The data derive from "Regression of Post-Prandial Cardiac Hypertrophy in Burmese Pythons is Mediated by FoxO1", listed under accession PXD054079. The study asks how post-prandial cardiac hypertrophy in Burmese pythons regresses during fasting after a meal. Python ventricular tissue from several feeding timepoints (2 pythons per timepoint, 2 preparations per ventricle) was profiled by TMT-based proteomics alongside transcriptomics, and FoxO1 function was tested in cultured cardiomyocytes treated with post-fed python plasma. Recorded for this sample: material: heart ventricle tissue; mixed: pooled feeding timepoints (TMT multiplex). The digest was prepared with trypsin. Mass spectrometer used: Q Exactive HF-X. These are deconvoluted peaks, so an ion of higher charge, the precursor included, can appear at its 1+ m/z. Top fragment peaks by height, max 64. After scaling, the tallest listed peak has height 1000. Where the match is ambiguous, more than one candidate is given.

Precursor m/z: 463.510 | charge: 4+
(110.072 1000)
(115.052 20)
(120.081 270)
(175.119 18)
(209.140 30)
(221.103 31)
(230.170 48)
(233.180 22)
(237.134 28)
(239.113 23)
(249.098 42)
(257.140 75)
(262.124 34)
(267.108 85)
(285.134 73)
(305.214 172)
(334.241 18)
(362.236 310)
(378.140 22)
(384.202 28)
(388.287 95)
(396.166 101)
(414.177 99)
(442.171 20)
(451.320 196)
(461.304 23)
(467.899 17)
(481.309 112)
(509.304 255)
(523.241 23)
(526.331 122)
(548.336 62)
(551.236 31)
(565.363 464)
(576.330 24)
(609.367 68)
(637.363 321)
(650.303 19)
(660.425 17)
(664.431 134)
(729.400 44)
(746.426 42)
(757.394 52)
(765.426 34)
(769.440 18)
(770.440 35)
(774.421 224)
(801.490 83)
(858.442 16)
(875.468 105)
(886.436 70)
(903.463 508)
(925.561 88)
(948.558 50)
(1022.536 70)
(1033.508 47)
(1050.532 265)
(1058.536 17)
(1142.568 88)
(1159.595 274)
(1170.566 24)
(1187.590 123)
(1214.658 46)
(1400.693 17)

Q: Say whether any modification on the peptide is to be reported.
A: Yes: a TMTpro tag on the N-terminus and a TMTpro tag on K10.

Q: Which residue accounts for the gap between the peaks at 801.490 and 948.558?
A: The step is 147.068; phenylalanine (F) has residue mass 147.068 and matches it.

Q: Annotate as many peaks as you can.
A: [(110.072, "imm H"), (120.081, "imm F"), (209.140, "HV-CO internal"), (237.134, "HV internal"), (239.113, "HE-CO internal"), (249.098, "HE-H2O internal"), (257.140, "FH-CO internal"), (267.108, "HE internal"), (285.134, "FH internal"), (305.214, "tag ion"), (334.241, "a1"), (362.236, "b1"), (384.202, "FHV internal"), (396.166, "HEF-H2O internal"), (414.177, "HEF internal"), (451.320, "y1"), (481.309, "a2"), (509.304, "b2"), (548.336, "y2-NH3"), (551.236, "HEFH internal"), (565.363, "y2"), (609.367, "a3"), (637.363, "b3"), (664.431, "y3"), (746.426, "a4"), (757.394, "b4-NH3"), (774.421, "b4"), (801.490, "y4"), (875.468, "a5"), (886.436, "b5-NH3"), (903.463, "b5"), (948.558, "y5"), (1022.536, "a6"), (1033.508, "b6-NH3"), (1050.532, "b6"), (1159.595, "a7"), (1170.566, "b7-NH3"), (1187.590, "b7"), (1214.658, "y7"), (1400.693, "b9")]

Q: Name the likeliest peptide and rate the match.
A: [TMTpro]-GFQHEFHVNK[TMTpro], probability 99%

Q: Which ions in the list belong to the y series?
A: y1, y2, y3, y4, y5 and y7.